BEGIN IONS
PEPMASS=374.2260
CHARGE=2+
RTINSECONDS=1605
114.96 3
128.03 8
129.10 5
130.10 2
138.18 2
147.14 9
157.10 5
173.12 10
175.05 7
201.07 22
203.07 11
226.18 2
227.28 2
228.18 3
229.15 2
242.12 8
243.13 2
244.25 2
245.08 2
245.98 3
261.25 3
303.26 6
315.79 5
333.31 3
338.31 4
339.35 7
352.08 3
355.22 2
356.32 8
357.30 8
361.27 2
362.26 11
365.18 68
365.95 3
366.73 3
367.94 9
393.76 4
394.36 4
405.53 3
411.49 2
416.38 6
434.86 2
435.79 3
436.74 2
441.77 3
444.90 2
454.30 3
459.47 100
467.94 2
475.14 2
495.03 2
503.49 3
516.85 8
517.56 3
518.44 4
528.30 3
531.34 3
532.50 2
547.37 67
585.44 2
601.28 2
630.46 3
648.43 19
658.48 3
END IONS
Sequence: VTMIGVK (70%); alternatively VTMLGVK (30%)
Fragment annotation under the best match: 147.14 is y1, 173.12 is a2, 201.07 is b2, 228.18 is y2-18, 303.26 is y3, 365.18 is p-18^2, 416.38 is y4, 547.37 is y5, 630.46 is y6-18, 648.43 is y6

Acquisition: Derived from Magallana gigas. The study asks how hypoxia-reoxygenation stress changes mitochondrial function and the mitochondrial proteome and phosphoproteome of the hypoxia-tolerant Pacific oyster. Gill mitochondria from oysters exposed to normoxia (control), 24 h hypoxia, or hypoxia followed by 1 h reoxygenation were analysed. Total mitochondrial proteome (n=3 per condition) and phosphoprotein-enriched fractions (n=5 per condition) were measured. Conditions of this sample: material: gill mitochondria. Protein cleavage by trypsin. Peptide fragmentation: CID. Fragment masses are of low resolution, good to about 0.5 m/z.